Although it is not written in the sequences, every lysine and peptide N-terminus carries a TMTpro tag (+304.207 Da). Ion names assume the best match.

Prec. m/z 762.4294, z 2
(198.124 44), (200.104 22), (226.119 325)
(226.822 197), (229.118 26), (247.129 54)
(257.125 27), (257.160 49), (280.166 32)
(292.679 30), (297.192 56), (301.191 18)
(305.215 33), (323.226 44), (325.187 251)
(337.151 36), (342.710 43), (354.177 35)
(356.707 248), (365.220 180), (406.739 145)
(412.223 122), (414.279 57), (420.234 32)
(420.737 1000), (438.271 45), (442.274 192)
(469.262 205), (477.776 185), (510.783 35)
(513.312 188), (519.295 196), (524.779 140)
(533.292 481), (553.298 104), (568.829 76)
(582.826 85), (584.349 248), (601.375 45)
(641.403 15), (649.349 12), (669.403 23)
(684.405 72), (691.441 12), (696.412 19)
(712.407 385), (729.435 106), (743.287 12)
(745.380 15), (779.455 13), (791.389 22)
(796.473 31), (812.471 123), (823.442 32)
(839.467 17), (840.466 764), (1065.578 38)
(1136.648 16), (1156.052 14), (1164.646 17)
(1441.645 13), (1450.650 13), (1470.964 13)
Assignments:
247.129	y2
442.274	b1
513.312	b2
584.349	b3
712.407	b4
840.466	b5
420.737	b5^2+
469.262	b6^2+
1065.578	b7
533.292	b7^2+
1164.646	b8
582.826	b8^2+
229.118	y2-18
823.442	b5-17
412.223	b5-17^2+
524.779	b7-17^2+
414.279	a1
812.471	a5
1136.648	a8
198.124	int(QP-28)
200.104	int(AQ)
226.119	int(QP)
257.125	int(QQ)
325.187	int(PQV)
354.177	int(QQP)
438.271	int(PQVL)
553.298	int(PQVLD)
305.215	cleaved tag
Match: HAAQQPQVLDI
Assignment confidence: very high
Modified residues: only the fixed ones | Formula: C61[13C]7H111N17[15N]2O20 | Calculated monoisotopic mass: 1522.8428 Da | Precursor mass error: +0.9 ppm | Order not fixed by the main ion series: D10-I11

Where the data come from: The digest was prepared with trypsin. MS/MS acquired on Orbitrap Fusion Lumos.